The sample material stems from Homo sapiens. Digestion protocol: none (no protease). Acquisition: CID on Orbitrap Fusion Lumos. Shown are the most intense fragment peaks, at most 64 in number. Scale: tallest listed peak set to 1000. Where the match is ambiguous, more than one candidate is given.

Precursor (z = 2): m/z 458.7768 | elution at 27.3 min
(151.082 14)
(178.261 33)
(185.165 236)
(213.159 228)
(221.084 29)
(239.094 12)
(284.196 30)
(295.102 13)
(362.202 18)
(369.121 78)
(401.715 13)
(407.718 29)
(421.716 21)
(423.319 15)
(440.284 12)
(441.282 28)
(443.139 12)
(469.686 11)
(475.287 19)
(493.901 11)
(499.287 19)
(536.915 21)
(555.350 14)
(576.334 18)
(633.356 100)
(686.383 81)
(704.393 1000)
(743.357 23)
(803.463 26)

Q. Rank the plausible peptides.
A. IVAGTLTNK
Reliability: 99%

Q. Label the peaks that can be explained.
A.
| m/z | ion |
|---|---|
| 185.165 | a2 |
| 213.159 | b2 |
| 284.196 | b3 |
| 362.202 | y3 |
| 475.287 | y4 |
| 555.350 | b6 |
| 576.334 | y5 |
| 633.356 | y6 |
| 686.383 | y7-H2O |
| 704.393 | y7 |
| 803.463 | y8 |

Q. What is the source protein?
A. NADH dehydrogenase [ubiquinone] iron-sulfur protein 7, mitochondrial (NDUFS7, O75251), residues 121 to 129.